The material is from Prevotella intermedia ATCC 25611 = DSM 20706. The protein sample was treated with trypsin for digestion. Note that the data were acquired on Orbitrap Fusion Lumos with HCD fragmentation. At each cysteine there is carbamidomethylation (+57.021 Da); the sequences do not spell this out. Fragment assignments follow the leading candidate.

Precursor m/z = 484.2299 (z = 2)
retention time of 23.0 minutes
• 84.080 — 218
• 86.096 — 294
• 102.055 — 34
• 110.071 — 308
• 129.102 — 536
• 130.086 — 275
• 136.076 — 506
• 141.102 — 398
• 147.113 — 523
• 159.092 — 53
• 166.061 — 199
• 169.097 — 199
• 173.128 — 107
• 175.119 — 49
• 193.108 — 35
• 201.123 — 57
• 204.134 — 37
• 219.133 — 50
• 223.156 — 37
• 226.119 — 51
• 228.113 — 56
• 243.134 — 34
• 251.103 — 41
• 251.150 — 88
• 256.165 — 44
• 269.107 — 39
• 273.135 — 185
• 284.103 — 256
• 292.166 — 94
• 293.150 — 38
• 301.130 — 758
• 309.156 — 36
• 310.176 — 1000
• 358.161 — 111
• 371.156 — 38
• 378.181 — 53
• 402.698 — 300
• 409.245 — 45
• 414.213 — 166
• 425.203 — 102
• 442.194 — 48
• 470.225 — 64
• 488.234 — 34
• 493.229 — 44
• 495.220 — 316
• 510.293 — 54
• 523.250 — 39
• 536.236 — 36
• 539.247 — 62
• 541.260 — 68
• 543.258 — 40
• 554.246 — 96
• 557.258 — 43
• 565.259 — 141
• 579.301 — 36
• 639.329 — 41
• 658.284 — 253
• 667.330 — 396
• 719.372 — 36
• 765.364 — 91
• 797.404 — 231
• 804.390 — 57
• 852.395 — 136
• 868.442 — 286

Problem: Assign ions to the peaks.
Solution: 147.113 = y1 | 310.176 = y2 | 425.203 = y3 | 554.246 = y4 | 667.330 = y5 | 804.390 = y6 | 402.698 = y6 2+ | 301.130 = b2 | 414.213 = b3 | 543.258 = b4 | 658.284 = b5 | 129.102 = y1-H2O | 130.086 = y1-NH3 | 292.166 = y2-H2O | 293.150 = y2-NH3 | 536.236 = y4-H2O | 273.135 = a2 | 223.156 = int(HL-CO) | 243.134 = int(LE) | 251.150 = int(HL) | 358.161 = int(LED) | 495.220 = int(HLED) | 84.080 = immonium K-NH3 | 86.096 = immonium L/I | 102.055 = immonium E | 110.071 = immonium H | 136.076 = immonium Y

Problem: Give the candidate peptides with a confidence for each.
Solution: {"YHLEDYK": "confident"}